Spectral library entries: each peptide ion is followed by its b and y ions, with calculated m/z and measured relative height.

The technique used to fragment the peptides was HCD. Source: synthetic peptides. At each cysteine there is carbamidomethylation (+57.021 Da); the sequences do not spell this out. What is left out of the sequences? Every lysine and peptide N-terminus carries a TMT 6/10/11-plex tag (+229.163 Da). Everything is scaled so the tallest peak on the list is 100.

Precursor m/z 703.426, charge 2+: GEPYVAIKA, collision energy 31
[287.192, 8] [b1]
[416.234, 75] [b2]
[447.313, 23] [y2]
[513.287, 4] [b3]
[560.397, 15] [y3]
[631.434, 33] [y4]
[658.903, 40] [b8++]
[676.350, 18] [b4]
[730.502, 14] [y5]
[775.419, 28] [b5]
[846.456, 31] [b6]
[893.566, 7] [y6]
[959.540, 23] [b7]
[990.619, 100] [y7]
[1119.661, 7] [y8]

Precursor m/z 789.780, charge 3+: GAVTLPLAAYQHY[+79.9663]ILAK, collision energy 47
[287.192, 12] [b1]
[358.229, 35] [b2]
[376.276, 38] [y1]
[447.313, 43] [y2]
[457.297, 49] [b3]
[527.288, 3] [y6++]
[558.345, 95] [b4]
[560.397, 30] [y3]
[671.429, 100] [b5]
[673.481, 18] [y4]
[768.482, 3] [b6]
[881.566, 11] [b7]
[916.511, 6] [y5]
[952.603, 8] [b8]
[1023.640, 6] [b9]
[1053.570, 1] [y6]
[1186.703, 1] [b10]
[1314.762, 1] [b11]

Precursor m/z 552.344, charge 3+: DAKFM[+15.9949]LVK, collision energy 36
[345.197, 86] [b1]
[376.276, 100] [y1]
[387.250, 56] [b3++]
[416.234, 23] [b2]
[460.784, 66] [b4++]
[475.344, 77] [y2]
[534.302, 40] [b5++]
[588.428, 71] [y3]
[590.844, 23] [b6++]
[620.399, 9] [y6++]
[640.378, 29] [b7++]
[655.917, 37] [y7++]
[735.464, 20] [y4]
[773.492, 11] [b3]
[882.532, 9] [y5]
[920.561, 9] [b4]

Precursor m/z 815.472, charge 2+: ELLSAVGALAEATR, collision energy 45
[175.119, 38] [y1]
[276.167, 7] [y2]
[347.204, 28] [y3]
[359.213, 100] [b1]
[472.297, 48] [b2]
[476.246, 5] [y4]
[547.283, 6] [y5]
[585.381, 23] [b3]
[660.367, 3] [y6]
[672.413, 25] [b4]
[731.405, 2] [y7]
[743.450, 28] [b5]
[788.426, 7] [y8]
[842.518, 8] [b6]
[887.495, 5] [y9]
[899.540, 14] [b7]
[958.532, 5] [y10]
[970.577, 11] [b8]
[1045.564, 9] [y11]
[1083.661, 1] [b9]
[1158.648, 4] [y12]
[1271.732, 4] [y13]

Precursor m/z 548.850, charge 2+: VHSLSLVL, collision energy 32
[132.102, 2] [y1]
[231.170, 14] [y2]
[329.239, 1] [b1]
[333.710, 24] [b4++]
[377.226, 100] [b5++]
[433.768, 27] [b6++]
[466.298, 6] [b2]
[483.303, 7] [b7++]
[553.330, 8] [b3]
[666.414, 7] [b4]
[753.446, 21] [b5]
[866.530, 15] [b6]
[965.598, 2] [b7]

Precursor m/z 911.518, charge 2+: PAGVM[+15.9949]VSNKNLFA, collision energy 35
[327.223, 9] [b1]
[398.260, 86] [b2]
[455.282, 91] [b3]
[554.350, 100] [b4]
[679.897, 9] [b9++]
[701.385, 17] [b5]
[736.918, 37] [b10++]
[793.460, 29] [b11++]
[800.454, 14] [b6]
[821.508, 60] [y5]
[866.995, 14] [b12++]
[935.551, 23] [y6]
[1022.583, 40] [y7]
[1121.652, 17] [y8]
[1585.914, 11] [b11]

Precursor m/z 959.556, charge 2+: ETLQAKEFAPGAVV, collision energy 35
[217.155, 3] [y2]
[359.213, 15] [b1]
[442.266, 26] [y5]
[460.260, 10] [b2]
[513.303, 3] [y6]
[573.345, 10] [b3]
[629.874, 41] [b7++]
[701.403, 15] [b4]
[703.408, 68] [b8++]
[729.930, 2] [y12++]
[738.927, 100] [b9++]
[772.440, 9] [b5]
[787.453, 6] [b10++]
[815.964, 42] [b11++]
[851.482, 49] [b12++]
[901.017, 22] [b13++]
[1129.698, 4] [b6]
[1146.672, 2] [y9]
[1217.709, 3] [y10]
[1258.741, 10] [b7]
[1345.768, 3] [y11]
[1405.809, 12] [b8]
[1458.852, 1] [y12]
[1476.846, 13] [b9]
[1559.899, 1] [y13]

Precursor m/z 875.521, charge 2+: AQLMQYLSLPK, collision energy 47
[301.207, 68] [b1]
[376.276, 24] [y1]
[429.266, 100] [b2]
[473.328, 69] [y2]
[542.350, 49] [b3]
[586.413, 3] [y3]
[673.390, 26] [b4]
[786.529, 1] [y5]
[801.449, 26] [b5]
[964.512, 9] [b6]
[1077.596, 2] [b7]
[1164.628, 1] [b8]

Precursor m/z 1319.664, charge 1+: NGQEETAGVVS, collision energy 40
[344.213, 100] [b1]
[401.235, 79] [b2]
[529.293, 100] [b3]
[658.336, 100] [b4]
[787.378, 80] [b5]
[888.426, 46] [b6]
[959.463, 22] [b7]
[1016.485, 40] [b8]